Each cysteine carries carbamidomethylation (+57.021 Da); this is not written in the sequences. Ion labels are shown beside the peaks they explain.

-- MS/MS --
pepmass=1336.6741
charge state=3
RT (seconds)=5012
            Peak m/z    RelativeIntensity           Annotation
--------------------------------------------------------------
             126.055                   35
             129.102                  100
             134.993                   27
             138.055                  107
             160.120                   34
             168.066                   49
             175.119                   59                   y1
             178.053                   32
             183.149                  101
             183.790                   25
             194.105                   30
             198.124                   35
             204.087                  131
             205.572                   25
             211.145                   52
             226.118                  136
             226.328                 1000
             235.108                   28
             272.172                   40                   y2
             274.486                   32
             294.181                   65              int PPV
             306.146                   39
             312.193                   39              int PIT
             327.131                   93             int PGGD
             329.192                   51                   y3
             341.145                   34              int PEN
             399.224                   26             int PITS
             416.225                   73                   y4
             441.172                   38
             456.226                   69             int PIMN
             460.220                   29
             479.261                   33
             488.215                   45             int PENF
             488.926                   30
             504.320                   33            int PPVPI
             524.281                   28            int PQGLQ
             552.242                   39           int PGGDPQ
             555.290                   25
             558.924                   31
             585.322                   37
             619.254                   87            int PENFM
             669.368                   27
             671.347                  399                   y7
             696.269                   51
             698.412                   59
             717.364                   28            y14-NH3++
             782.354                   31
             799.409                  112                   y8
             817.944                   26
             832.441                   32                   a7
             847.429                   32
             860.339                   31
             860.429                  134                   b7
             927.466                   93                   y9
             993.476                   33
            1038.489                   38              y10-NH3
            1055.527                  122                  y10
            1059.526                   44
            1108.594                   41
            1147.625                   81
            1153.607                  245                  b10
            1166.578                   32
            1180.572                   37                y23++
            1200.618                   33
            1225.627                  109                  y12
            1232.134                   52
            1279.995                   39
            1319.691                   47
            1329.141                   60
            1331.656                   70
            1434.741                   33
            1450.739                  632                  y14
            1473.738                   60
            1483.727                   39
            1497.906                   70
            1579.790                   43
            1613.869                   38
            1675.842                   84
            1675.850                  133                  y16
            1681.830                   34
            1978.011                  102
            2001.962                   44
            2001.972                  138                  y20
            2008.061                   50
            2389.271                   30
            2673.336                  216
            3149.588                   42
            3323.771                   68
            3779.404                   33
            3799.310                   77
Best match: KLPENFMPPVPITSPIMNPGGDPQPQGLQQQPSASGPR (fairly confident)
Taxon: Rattus norvegicus | Neutral mass: 4007.000 Da | Residues the ladder does not order: K1-M7, P8-V10, P11-P15, I16-N18, P19-D22, P23-Q24, P25-Q26, G27-L28, P32-A34

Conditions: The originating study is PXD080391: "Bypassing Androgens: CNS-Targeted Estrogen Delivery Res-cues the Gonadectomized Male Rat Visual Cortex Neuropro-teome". The sample material stems from Rattus norvegicus. Recorded for this sample: strain: Brown Norway; material: visual cortex; treatment: orchiectomy. Enzymatic digestion was performed using trypsin. Instrument for these spectra: Orbitrap Exploris 480.